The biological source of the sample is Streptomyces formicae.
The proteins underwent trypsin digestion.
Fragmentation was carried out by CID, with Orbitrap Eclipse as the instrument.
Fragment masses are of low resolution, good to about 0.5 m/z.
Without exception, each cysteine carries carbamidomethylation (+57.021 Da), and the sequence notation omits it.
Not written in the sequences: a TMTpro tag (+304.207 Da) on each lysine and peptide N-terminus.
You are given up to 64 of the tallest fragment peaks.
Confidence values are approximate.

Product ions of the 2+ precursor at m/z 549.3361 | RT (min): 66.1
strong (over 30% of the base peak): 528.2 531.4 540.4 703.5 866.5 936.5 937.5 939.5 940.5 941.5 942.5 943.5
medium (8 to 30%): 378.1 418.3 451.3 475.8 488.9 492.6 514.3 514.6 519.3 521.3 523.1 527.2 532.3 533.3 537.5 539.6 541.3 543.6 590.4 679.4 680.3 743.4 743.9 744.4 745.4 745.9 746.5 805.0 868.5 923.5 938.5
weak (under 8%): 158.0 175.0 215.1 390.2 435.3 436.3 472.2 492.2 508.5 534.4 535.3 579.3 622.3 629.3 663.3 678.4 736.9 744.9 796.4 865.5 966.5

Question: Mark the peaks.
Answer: 175.0 is y1+ | 579.3 is y5+ | 680.3 is y6+ | 418.3 is b1+ | 519.3 is b2+ | 590.4 is b3+ | 703.5 is b4+ | 866.5 is b5+ | 923.5 is b6+ | 158.0 is y1-NH3+ | 215.1 is y2-NH3+ | 378.1 is y3-NH3+ | 663.3 is y6-NH3+ | 390.2 is a1+ | 540.4 is precursor-H2O++

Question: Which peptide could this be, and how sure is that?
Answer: LTALYGR
Match probability: 99%